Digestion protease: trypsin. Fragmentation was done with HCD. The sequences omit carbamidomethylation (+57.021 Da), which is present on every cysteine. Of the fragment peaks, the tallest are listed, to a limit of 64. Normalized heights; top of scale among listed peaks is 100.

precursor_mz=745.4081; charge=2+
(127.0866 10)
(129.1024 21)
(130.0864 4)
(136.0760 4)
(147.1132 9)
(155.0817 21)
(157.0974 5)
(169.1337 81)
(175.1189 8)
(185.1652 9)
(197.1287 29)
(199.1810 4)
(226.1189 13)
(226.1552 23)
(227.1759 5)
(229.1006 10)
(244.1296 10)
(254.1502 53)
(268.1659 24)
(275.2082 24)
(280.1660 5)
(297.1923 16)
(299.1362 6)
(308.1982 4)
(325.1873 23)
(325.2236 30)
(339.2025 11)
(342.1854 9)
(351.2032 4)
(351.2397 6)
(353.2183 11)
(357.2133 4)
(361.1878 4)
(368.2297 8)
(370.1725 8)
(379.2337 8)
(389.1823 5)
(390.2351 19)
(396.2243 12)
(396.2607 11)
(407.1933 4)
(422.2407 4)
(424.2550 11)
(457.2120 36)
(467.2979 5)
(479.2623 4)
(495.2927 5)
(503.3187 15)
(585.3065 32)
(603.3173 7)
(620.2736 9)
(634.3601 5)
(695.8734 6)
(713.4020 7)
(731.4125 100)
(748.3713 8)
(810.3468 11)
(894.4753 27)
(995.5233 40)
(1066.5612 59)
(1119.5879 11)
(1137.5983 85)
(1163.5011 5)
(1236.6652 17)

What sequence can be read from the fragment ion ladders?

The precursor's neutral mass is 1488.802 Da, given m/z 745.4081 and charge 2+.

y ions: C-terminus first, starting mass water plus a proton (19.018):
y1 147.1132: +128.0954 = K
y2 275.2082: +128.0950 = K
y3 390.2351: +115.0269 = a mass that would fit D
y4 503.3187: +113.0836 = L/I
y5 634.3601: +131.0414 = M
y6 731.4125: +97.0524 = P
y7 894.4753: +163.0628 = Y
y8 995.5233: +101.0480 = T
y9 1066.5612: +71.0379 = A
y10 1137.5983: +71.0371 = A
y11 1236.6652: +99.0669 = V
Spacing between the final y ion and MH+: 253.14 = a gap (could be P + R, in either order)

Reading the b ions from the N-terminus, with a proton (1.007) as the start:
b? 157.0974: +156.0901 = a gap (could be R, or G + V, in either order)
b? 254.1502: +97.0528 = P
b? 353.2183: +99.0681 = V
b? 424.2550: +71.0367 = A
b? 495.2927: +71.0377 = A

Partial sequence: (156.0901 Da)PVAATYPML(115.0269 Da)KK. Each L may be isoleucine.

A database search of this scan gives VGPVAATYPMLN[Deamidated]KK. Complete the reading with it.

VG weighs 156.090, for the gap of 156.0901.
N[Deamidated] weighs 115.027, for the gap of 115.0269.
Its calculated mass is 1488.801 Da, and the precursor gives 1488.802.

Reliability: confident, 99%
What each peak is: y1 147.1132; y2 275.2082; y3 390.2351; y4 503.3187; y5 634.3601; y6 731.4125; y7 894.4753; y8 995.5233; y9 1066.5612; y10 1137.5983; y11 1236.6652; y13++ 695.8734; b2 157.0974; b3 254.1502; b4 353.2183; b5 424.2550; b6 495.2927; y1-NH3 130.0864; y10-H2O 1119.5879; a2 129.1024; a3 226.1552; a4 325.2236; a5 396.2607; a6 467.2979; internal-GP-CO 127.0866; internal-GP 155.0817; internal-PV-CO 169.1337; internal-PV 197.1287; internal-PM 229.1006; internal-N[Deamidated]K 244.1296; internal-PVA 268.1659; internal-GPVA 325.1873; internal-PVAA 339.2025; internal-PML 342.1854; internal-LN[Deamidated]K 357.2133; internal-AATY 407.1933; internal-PMLN[Deamidated] 457.2120; internal-PMLN[Deamidated]K 585.3065; internal-PVAATY 603.3173; immonium Y 136.0760